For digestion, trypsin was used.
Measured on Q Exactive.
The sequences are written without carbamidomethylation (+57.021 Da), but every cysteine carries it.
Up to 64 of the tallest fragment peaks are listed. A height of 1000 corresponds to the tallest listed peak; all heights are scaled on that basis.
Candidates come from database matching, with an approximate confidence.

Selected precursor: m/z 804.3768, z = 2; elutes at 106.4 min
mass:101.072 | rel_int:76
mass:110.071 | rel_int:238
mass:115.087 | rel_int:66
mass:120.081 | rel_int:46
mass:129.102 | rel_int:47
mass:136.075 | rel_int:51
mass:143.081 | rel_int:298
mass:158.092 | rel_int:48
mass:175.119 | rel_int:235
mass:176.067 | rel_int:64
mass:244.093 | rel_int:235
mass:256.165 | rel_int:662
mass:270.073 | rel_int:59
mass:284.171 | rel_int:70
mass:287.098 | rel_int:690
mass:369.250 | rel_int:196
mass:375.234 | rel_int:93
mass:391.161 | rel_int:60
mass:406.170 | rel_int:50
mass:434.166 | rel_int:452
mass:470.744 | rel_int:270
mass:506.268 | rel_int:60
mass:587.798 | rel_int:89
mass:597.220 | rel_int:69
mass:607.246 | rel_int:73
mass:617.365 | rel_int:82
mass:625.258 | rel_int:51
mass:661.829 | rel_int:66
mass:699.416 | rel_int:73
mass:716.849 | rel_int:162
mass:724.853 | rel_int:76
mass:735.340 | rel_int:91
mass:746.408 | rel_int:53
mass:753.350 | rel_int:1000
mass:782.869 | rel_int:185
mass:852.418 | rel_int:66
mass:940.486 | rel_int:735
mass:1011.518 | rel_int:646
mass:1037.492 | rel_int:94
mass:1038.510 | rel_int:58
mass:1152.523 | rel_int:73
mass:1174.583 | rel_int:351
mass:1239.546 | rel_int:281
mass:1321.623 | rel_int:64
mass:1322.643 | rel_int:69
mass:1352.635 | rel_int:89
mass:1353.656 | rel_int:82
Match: (carb)-DQFYAHGEIESIR
Est. probability: 85%
Mods: carbamylation on the N-terminus; Precursor error: +0.9 ppm; Backbone bonds with an ion: 8 of 12; Neutral mass: 1606.739 Da; Stretches of unproven order: D1-Q2, H6-G7, I9-E10, S11-I12
Fragment ions: Q immonium at 101.072; H immonium at 110.071; F immonium at 120.081; Y immonium at 136.075; y1-NH3 at 158.092; y1 at 175.119; b2-NH3 at 270.073; b2 at 287.098; y3 at 375.234; a3 at 406.170; b3 at 434.166; y8++ at 470.744; y9++ at 506.268; y10++ at 587.798; b4 at 597.220; y5 at 617.365; y12-NH3++ at 716.849; y6 at 746.408; y8 at 940.486; y9 at 1011.518; y10 at 1174.583